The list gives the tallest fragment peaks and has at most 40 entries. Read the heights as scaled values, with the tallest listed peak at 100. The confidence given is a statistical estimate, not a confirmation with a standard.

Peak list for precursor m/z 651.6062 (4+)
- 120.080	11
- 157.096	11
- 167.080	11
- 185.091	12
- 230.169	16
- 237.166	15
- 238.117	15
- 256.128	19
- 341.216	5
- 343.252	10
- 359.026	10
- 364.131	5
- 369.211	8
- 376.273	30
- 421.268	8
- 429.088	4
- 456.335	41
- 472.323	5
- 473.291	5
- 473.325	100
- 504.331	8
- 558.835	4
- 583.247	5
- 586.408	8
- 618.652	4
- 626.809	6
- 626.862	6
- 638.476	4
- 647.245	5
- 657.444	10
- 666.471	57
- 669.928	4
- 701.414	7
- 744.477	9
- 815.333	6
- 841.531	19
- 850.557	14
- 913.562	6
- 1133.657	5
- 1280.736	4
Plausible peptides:
#1 [TMT6plex]-ILPLPSPADFM[Oxidation]S[Phospho]PAPSALPK[TMT6plex]	99%
Modified residues: a TMT 6/10/11-plex tag on the N-terminus, oxidation on M11, phosphorylation on S12 and a TMT 6/10/11-plex tag on K20
Precursor error: +2.7 ppm
Bonds covered: 11 of 19
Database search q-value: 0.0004
Organism: Danio rerio
Observed mass: 2602.396 Da
Fragment ions: [(120.080, "imm. F"), (157.096, "PS-CO internal"), (167.080, "PS-H2O internal"), (185.091, "PS internal"), (230.169, "intact tag"), (237.166, "y2^2"), (238.117, "SPA-H2O internal"), (256.128, "SPA internal"), (343.252, "b1"), (369.211, "PSAL internal"), (376.273, "y1"), (421.268, "y6^2"), (456.335, "b2"), (473.325, "y2"), (586.408, "y3"), (638.476, "a4"), (657.444, "y4"), (666.471, "b4"), (744.477, "y5"), (841.531, "y6"), (850.557, "b6"), (1280.736, "b10")]

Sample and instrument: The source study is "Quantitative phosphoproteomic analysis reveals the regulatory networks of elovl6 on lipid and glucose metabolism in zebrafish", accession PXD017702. Taxon: Danio rerio. Sample details: material: liver; extract: IMAC phosphopeptide enrichment; tmt mix: wild type and elovl6 knockout livers. The proteins had been digested by trypsin. Run on Q Exactive Plus, fragmented with HCD.